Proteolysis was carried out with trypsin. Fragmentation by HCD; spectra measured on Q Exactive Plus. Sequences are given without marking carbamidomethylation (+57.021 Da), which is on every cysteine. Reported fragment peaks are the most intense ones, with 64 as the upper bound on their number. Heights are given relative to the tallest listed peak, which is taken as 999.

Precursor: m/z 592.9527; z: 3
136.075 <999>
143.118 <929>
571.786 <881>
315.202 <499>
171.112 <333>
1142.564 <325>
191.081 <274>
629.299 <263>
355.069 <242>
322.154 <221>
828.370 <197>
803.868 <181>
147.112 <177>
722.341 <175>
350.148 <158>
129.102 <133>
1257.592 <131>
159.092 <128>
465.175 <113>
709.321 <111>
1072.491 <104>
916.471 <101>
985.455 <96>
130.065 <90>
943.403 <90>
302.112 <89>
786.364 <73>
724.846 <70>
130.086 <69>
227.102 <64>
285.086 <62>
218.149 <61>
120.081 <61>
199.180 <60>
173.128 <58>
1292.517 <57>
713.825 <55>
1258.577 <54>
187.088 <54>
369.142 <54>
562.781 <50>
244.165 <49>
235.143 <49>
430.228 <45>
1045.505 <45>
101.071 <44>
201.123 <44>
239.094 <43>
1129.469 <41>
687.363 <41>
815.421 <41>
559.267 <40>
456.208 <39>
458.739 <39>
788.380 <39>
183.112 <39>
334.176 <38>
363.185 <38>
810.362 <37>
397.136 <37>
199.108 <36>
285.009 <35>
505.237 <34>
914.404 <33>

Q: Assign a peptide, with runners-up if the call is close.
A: AVYWDPETQKEDPAK, probability 99%

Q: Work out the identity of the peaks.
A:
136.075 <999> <imm(Y)>
143.118 <929> <a2>
571.786 <881> <y10^2+>
315.202 <499> <y3>
171.112 <333> <b2>
1142.564 <325> <y10>
191.081 <274> <unknown>
629.299 <263> <y11^2+>
355.069 <242> <unknown>
322.154 <221> <internal YW-CO>
828.370 <197> <unknown>
803.868 <181> <y13^2+>
147.112 <177> <y1>
722.341 <175> <y12^2+>
350.148 <158> <internal YW>
129.102 <133> <y1-H2O>
1257.592 <131> <y11>
159.092 <128> <imm(W)>
465.175 <113> <internal YWD>
709.321 <111> <unknown>
1072.491 <104> <unknown>
916.471 <101> <y8>
985.455 <96> <unknown>
130.065 <90> <unknown>
943.403 <90> <unknown>
302.112 <89> <internal WD>
786.364 <73> <unknown>
724.846 <70> <unknown>
130.086 <69> <y1-NH3>
227.102 <64> <internal PE>
285.086 <62> <unknown>
218.149 <61> <y2>
120.081 <61> <unknown>
199.180 <60> <unknown>
173.128 <58> <unknown>
1292.517 <57> <unknown>
713.825 <55> <y12-NH3^2+>
1258.577 <54> <unknown>
187.088 <54> <unknown>
369.142 <54> <unknown>
562.781 <50> <y10-H2O^2+>
244.165 <49> <unknown>
235.143 <49> <unknown>
430.228 <45> <y4>
1045.505 <45> <y9>
101.071 <44> <imm(Q)>
201.123 <44> <y2-NH3>
239.094 <43> <unknown>
1129.469 <41> <unknown>
687.363 <41> <y6>
815.421 <41> <y7>
559.267 <40> <y5>
456.208 <39> <internal PETQ>
458.739 <39> <y8^2+>
788.380 <39> <unknown>
183.112 <39> <unknown>
334.176 <38> <b3>
363.185 <38> <unknown>
810.362 <37> <unknown>
397.136 <37> <unknown>
199.108 <36> <internal PE-CO>
285.009 <35> <unknown>
505.237 <34> <unknown>
914.404 <33> <unknown>

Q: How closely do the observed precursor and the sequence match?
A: Error -0.2 ppm vs. calculated m/z 592.9528.

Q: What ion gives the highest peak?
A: m/z 136.075: imm(Y), the immonium ion of tyrosine.

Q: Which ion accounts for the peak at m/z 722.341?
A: Ion y12^2+ is the peak at m/z 722.341: the last 12 residues (WDPETQKEDPAK), charge 2+.

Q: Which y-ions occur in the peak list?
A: y1, y2, y3, y4, y5, y6, y7, y8, y9, y10, y11, y12 and y13.